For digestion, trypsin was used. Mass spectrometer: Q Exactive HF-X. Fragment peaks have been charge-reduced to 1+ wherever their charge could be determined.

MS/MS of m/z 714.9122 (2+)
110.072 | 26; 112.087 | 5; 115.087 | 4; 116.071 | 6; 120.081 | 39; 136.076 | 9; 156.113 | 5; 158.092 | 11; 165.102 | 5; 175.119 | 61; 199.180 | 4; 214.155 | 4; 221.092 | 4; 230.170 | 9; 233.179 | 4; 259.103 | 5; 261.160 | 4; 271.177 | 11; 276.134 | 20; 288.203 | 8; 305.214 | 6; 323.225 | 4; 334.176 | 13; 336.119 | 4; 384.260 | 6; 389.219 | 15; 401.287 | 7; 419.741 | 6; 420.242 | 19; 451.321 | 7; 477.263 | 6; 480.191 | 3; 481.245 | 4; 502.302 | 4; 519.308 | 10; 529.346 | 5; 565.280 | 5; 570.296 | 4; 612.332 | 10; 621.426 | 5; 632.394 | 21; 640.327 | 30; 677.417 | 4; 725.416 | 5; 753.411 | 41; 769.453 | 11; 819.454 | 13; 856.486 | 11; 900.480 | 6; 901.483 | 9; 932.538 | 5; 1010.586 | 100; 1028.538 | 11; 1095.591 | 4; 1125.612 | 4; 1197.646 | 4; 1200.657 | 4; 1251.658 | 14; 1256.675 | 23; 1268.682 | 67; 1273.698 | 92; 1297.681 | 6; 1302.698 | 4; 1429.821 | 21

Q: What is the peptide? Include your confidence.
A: [TMTpro]-DGYLFQLLR
Conf.: 99%
Alternatives: none in contention

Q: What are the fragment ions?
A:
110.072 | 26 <unassigned>; 112.087 | 5 <Imm-R-17>; 115.087 | 4 <unassigned>; 116.071 | 6 <unassigned>; 120.081 | 39 <Imm-F>; 136.076 | 9 <Imm-Y>; 156.113 | 5 <unassigned>; 158.092 | 11 <y1-17>; 165.102 | 5 <unassigned>; 175.119 | 61 <y1>; 199.180 | 4 <unassigned>; 214.155 | 4 <unassigned>; 221.092 | 4 <unassigned>; 230.170 | 9 <unassigned>; 233.179 | 4 <unassigned>; 259.103 | 5 <unassigned>; 261.160 | 4 <unassigned>; 271.177 | 11 <y2-17>; 276.134 | 20 <unassigned>; 288.203 | 8 <y2>; 305.214 | 6 <intact tag>; 323.225 | 4 <unassigned>; 334.176 | 13 <internal-GYL>; 336.119 | 4 <unassigned>; 384.260 | 6 <y3-17>; 389.219 | 15 <internal-LFQ>; 401.287 | 7 <y3>; 419.741 | 6 <unassigned>; 420.242 | 19 <b1>; 451.321 | 7 <unassigned>; 477.263 | 6 <b2>; 480.191 | 3 <unassigned>; 481.245 | 4 <internal-GYLF>; 502.302 | 4 <internal-LFQL>; 519.308 | 10 <unassigned>; 529.346 | 5 <y4>; 565.280 | 5 <unassigned>; 570.296 | 4 <unassigned>; 612.332 | 10 <a3>; 621.426 | 5 <unassigned>; 632.394 | 21 <unassigned>; 640.327 | 30 <b3>; 677.417 | 4 <unassigned>; 725.416 | 5 <a4>; 753.411 | 41 <b4>; 769.453 | 11 <unassigned>; 819.454 | 13 <unassigned>; 856.486 | 11 <unassigned>; 900.480 | 6 <b5>; 901.483 | 9 <unassigned>; 932.538 | 5 <unassigned>; 1010.586 | 100 <unassigned>; 1028.538 | 11 <b6>; 1095.591 | 4 <unassigned>; 1125.612 | 4 <unassigned>; 1197.646 | 4 <unassigned>; 1200.657 | 4 <unassigned>; 1251.658 | 14 <unassigned>; 1256.675 | 23 <unassigned>; 1268.682 | 67 <unassigned>; 1273.698 | 92 <unassigned>; 1297.681 | 6 <unassigned>; 1302.698 | 4 <unassigned>; 1429.821 | 21 <unassigned>